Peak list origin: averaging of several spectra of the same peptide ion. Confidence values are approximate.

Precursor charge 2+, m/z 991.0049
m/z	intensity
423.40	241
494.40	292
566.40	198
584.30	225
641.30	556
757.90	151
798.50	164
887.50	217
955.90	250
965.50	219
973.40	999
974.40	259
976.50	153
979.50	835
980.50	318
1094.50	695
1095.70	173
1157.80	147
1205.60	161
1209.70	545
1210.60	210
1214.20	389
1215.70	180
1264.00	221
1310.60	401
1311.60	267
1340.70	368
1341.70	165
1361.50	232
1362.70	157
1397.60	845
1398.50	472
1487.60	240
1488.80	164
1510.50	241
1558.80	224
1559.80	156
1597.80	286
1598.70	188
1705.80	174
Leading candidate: GLNVSLSTDDPLQFAFTR
Confidence: 99%
Monoisotopic mass: 1979.9953 Da; Bond coverage: 11 of 17; Protein's organism: Schizosaccharomyces pombe
Explained peaks:
y12: 1397.60
y8: 979.50
y9: 1094.50
y5: 641.30
y10: 1209.70
y12 13C: 1398.50
y11: 1310.60
b13: 1340.70
y8 13C: 980.50
y4: 494.40
y14: 1597.80
y11 13C: 1311.60
y13: 1510.50
y3: 423.40
b14: 1487.60
b6: 584.30
b15: 1558.80
b9: 887.50
y10 13C: 1210.60
b6-H2O: 566.40
y14 13C: 1598.70
b16: 1705.80
y9 13C: 1095.70
b13 13C: 1341.70
b15 13C: 1559.80

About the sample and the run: Species: Schizosaccharomyces pombe. Tandem mass spectra were obtained by CID. Fragment m/z values are accurate only to about 0.5.